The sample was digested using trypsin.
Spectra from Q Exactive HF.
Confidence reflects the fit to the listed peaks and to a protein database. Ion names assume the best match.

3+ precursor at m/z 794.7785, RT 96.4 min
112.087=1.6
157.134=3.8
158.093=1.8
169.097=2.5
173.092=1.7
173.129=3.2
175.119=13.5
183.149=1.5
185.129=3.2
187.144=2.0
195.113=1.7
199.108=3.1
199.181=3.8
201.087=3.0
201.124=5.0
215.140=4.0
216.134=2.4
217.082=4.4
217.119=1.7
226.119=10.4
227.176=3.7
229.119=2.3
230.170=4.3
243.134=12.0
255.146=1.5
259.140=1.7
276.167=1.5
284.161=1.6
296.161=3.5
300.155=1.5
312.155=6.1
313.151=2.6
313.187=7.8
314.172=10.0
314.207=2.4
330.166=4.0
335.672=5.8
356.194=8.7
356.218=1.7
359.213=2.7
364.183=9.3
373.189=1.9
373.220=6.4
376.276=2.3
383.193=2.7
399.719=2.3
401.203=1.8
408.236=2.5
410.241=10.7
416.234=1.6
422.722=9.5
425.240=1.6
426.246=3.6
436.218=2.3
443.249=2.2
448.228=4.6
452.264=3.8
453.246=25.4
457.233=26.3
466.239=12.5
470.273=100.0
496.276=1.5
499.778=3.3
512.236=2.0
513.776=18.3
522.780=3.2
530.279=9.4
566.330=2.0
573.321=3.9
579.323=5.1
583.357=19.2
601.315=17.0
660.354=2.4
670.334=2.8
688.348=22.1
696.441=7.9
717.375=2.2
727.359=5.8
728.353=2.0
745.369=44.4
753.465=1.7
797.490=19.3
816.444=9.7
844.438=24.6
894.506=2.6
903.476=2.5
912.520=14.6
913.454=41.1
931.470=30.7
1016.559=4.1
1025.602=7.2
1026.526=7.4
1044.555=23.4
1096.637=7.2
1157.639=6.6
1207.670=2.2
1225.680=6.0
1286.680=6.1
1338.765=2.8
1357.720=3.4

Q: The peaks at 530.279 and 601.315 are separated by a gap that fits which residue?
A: They sit 71.036 apart, and that matches alanine (A) (residue mass 71.037).

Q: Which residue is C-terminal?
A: R, that is, arginine.

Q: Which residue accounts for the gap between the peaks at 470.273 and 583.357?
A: The peaks are 113.084 apart, matching leucine or isoleucine (L/I) with residue mass 113.084.

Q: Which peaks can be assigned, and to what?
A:
175.119,y1 +R
276.167,y2 +T
373.220,y3 +P
470.273,y4 +P
583.357,y5 +L
696.441,y6 +I
797.490,y7 +T
912.520,y8 +D
1025.602,y9 +L
1096.637,y10 +A
1225.680,y11 +E
1338.765,y12 +L
359.213,b1 +(tmt)-E
416.234,b2 +G
530.279,b3 +N
601.315,b4 +A
688.348,b5 +S
745.369,b6 +G
844.438,b7 +V
931.470,b8 +S
1044.555,b9 +L
1157.639,b10 +L
1286.680,b11 +E
1357.720,b12 +A
158.093,y1-NH3
259.140,y2-NH3
356.194,y3-NH3
452.264,y4-H2O
453.246,y4-NH3
566.330,y5-NH3
894.506,y8-H2O
1207.670,y11-H2O
670.334,b5-H2O
727.359,b6-H2O
913.454,b8-H2O
573.321,a4
660.354,a5
717.375,a6
816.444,a7
903.476,a8
1016.559,a9
157.134,internal AL-CO
173.092,internal EA-CO
173.129,internal SL-CO
185.129,internal AL
187.144,internal TI-CO
195.113,internal PP
199.108,internal PT
199.181,internal LL-CO
201.087,internal EA
201.124,internal SL
215.140,internal TI
217.082,internal DT
227.176,internal LL
229.119,internal LD
243.134,internal LE
296.161,internal PPT
300.155,internal ALD
312.155,internal LDT-H2O
314.172,internal LEA
314.207,internal SLL
330.166,internal LDT
356.218,internal LLE
401.203,internal ALDT
443.249,internal SLLE
112.087,imm. R-NH3
230.170,tag ion

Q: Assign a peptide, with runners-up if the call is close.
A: (tmt)-EGNASGVSLLEALDTILPPTR - 0.99

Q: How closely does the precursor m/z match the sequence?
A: Theoretical m/z = 794.7741, thus error = +5.5 ppm.